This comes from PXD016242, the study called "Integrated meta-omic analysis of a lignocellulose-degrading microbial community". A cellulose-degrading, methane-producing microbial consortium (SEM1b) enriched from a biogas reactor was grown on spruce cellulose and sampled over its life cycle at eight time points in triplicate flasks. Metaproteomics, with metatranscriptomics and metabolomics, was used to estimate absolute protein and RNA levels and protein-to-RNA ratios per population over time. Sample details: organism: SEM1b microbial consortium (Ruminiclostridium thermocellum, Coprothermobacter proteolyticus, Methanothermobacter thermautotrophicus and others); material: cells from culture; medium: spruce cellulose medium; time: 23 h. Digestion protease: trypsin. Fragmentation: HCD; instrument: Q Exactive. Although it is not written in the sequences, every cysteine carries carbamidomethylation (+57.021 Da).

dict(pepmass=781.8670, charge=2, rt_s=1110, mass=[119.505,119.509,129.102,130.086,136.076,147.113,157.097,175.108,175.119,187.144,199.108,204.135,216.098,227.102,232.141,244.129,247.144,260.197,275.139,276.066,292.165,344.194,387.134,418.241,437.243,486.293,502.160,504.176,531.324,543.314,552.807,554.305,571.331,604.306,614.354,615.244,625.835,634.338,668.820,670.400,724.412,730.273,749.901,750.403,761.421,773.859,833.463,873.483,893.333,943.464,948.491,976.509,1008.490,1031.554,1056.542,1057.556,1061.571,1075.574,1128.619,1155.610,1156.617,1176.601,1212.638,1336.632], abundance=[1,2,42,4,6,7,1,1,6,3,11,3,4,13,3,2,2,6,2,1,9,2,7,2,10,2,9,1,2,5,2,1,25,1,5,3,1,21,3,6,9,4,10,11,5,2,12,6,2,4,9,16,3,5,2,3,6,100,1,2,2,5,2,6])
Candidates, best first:
1. PECDLDYVPNKGR, 99%
Precursor mass error: -0.0 ppm | Cleavages seen: 9 of 12 | Organism: Acetivibrio thermocellus | Residues whose order the peaks leave open: P1-E2, P9-K11
Peak identities:
| m/z | ion |
|---|---|
| 175.119 | y1 |
| 232.141 | y2 |
| 571.331 | y5 |
| 670.400 | y6 |
| 833.463 | y7 |
| 948.491 | y8 |
| 1061.571 | y9 |
| 1176.601 | y10 |
| 1336.632 | y11 |
| 668.820 | y11²⁺ |
| 227.102 | b2 |
| 387.134 | b3 |
| 502.160 | b4 |
| 615.244 | b5 |
| 730.273 | b6 |
| 893.333 | b7 |
| 554.305 | y5-NH3 |
| 199.108 | a2 |
| 504.176 | int. CDLD |
| 136.076 | imm. Y |